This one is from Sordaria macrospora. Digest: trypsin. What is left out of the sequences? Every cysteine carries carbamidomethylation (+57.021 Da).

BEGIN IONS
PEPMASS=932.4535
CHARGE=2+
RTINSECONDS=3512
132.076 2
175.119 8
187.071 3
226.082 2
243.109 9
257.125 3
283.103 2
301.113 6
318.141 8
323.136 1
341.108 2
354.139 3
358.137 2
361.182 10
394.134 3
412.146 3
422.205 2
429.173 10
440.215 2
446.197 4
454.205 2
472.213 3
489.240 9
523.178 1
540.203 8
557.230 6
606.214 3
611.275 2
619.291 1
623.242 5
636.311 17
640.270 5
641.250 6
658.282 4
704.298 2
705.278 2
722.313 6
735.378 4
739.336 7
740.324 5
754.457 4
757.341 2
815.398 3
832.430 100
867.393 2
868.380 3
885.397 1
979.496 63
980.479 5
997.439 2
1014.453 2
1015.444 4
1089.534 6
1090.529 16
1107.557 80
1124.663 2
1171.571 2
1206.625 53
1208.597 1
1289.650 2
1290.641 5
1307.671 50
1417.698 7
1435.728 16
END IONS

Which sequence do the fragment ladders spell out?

Precursor at m/z 932.4535 and 2+, hence neutral mass 1862.892 Da.

y series, read from the C-terminus, beginning at water plus a proton (19.018):
y1 175.119: +156.101 = R
y 361.182: +186.063 = possibly W, or A + D, or E + G
y 489.240: +128.058 = Q
y 636.311: +147.071 = F
y 735.378: +99.067 = V
y 832.430: +97.052 = P
y 979.496: +147.066 = F
y 1107.557: +128.061 = Q
y 1206.625: +99.068 = V
y 1307.671: +101.046 = T
y 1435.728: +128.057 = Q
Remaining mass between the last y ion and MH+: 428.17 = a gap that this step does not resolve

b ladder from the N-terminus, baseline proton = 1.007:
b 187.071: +186.064 = possibly W, or A + D, or E + G
b 301.113: +114.042 = N
b 429.173: +128.060 = Q
b 557.230: +128.057 = Q
b 658.282: +101.052 = T
b 757.341: +99.059 = V
b 885.397: +128.056 = Q

Reading, N- to C-terminus: <186.064>NQQTVQFPVFQ<186.063>R (unresolved stretches are given as masses).

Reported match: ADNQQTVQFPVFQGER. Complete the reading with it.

AD weighs 186.064, for the gap of 186.064.
GE weighs 186.064, for the gap of 186.063.
Its calculated mass is 1862.891 Da, and the precursor gives 1862.892.

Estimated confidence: 99%
Ions assigned:
175.119: y1
187.071: b2
243.109: internal-NQ
257.125: internal-QQ
283.103: b3-H2O
301.113: b3
358.137: internal-DNQ
361.182: y3
412.146: b4-NH3
429.173: b4
472.213: y4-NH3
489.240: y4
540.203: b5-NH3
557.230: b5
636.311: y5
640.270: b6-H2O
641.250: b6-NH3
658.282: b6
735.378: y6
739.336: b7-H2O
740.324: b7-NH3
757.341: b7
815.398: y7-NH3
832.430: y7
867.393: b8-H2O
868.380: b8-NH3
885.397: b8
979.496: y8
1014.453: b9-H2O
1015.444: b9-NH3
1090.529: y9-NH3
1107.557: y9
1206.625: y10
1289.650: y11-H2O
1290.641: y11-NH3
1307.671: y11
1435.728: y12